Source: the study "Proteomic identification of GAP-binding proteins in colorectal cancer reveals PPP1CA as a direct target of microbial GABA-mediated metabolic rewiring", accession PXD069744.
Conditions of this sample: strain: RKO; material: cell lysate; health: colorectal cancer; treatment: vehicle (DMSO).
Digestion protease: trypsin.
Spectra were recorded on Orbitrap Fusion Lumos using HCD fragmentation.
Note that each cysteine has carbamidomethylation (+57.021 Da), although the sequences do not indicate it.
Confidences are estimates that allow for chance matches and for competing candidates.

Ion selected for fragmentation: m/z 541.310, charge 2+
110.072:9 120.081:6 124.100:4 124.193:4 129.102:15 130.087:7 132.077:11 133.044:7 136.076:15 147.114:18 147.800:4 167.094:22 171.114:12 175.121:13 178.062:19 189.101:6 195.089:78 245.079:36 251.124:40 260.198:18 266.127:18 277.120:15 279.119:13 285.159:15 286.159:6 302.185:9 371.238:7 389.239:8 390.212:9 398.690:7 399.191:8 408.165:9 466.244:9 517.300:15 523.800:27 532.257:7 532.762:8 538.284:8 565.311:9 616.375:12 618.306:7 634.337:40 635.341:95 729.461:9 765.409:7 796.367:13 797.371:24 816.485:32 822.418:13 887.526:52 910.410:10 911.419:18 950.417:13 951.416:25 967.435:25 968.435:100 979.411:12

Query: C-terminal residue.
K = lysine.

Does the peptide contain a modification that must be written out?
No modification to report.

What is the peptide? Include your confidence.
GHASLVQELK (0.99)

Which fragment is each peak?
195.09 b2, 887.53 y8, 816.49 y7, 167.09 a2, 260.20 y2, 147.11 y1, 266.13 b3, 129.10 y1-H2O, 517.30 y4, 822.42 b8, 616.38 y5, 565.31 b6, 466.24 b5, 110.07 imm. H, 729.46 y6, 389.24 y3, 371.24 y3-H2O, 130.09 y1-NH3

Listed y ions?
y1, y2, y3, y4, y5, y6, y7 and y8.

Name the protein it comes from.
Serine dehydratase-like (SDSL, Q96GA7), residues 150 to 159.